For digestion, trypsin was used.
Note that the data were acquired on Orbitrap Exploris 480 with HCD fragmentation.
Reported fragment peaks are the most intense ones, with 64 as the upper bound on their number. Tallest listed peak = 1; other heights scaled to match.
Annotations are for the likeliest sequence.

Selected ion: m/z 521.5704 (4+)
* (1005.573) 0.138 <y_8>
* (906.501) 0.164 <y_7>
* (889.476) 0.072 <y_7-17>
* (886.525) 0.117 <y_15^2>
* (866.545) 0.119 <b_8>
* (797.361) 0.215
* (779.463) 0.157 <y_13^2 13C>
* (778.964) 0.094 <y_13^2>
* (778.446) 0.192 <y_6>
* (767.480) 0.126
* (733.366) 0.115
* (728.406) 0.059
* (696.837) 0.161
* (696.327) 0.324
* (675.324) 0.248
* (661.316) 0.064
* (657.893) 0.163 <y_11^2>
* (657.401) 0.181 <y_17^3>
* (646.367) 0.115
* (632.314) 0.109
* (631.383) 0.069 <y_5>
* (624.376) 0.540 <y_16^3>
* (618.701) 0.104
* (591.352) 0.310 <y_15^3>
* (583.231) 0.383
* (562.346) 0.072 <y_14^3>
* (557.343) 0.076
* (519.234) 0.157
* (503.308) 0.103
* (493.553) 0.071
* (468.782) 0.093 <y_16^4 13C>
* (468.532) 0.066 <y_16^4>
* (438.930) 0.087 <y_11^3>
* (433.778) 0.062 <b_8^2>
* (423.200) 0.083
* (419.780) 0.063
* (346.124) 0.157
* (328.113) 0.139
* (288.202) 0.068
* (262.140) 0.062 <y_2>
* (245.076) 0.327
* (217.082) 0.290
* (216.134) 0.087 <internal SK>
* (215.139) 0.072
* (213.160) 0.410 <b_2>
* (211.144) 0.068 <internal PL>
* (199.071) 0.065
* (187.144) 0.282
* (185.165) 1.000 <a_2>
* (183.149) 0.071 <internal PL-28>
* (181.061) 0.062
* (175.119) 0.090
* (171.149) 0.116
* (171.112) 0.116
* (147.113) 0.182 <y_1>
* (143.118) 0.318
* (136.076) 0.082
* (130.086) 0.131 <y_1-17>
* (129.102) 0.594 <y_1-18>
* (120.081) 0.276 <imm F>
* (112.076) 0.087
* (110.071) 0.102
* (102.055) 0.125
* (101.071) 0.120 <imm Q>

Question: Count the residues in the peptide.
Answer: It has 18 residues.

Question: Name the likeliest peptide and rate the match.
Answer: LVVSKNKPLVVQFQKLDK 99%